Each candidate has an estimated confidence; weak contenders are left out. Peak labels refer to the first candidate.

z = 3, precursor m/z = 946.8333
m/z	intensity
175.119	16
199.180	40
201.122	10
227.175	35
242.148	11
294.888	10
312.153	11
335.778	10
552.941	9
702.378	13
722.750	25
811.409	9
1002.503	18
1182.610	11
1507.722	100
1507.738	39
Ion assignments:
| m/z | ion |
|---|---|
| 175.119 | y1 |
| 702.378 | y6 |
| 1002.503 | y8 |
| 1507.738 | y12 |
| 227.175 | b2 |
| 199.180 | a2 |
| 201.122 | int(LS) |
Best match: LILSETSIFDVLPNFFYHSNQVVR
Chance of being right: 0.60
Precursor neutral mass: 2837.478 Da

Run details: The sample under study is from Homo sapiens. Recorded for this sample: material: cells; extract: streptavidin pull-down of biotinylated proteins. Digestion: trypsin. Recorded on Q Exactive HF. These are deconvoluted peaks, so an ion of higher charge, the precursor included, can appear at its 1+ m/z.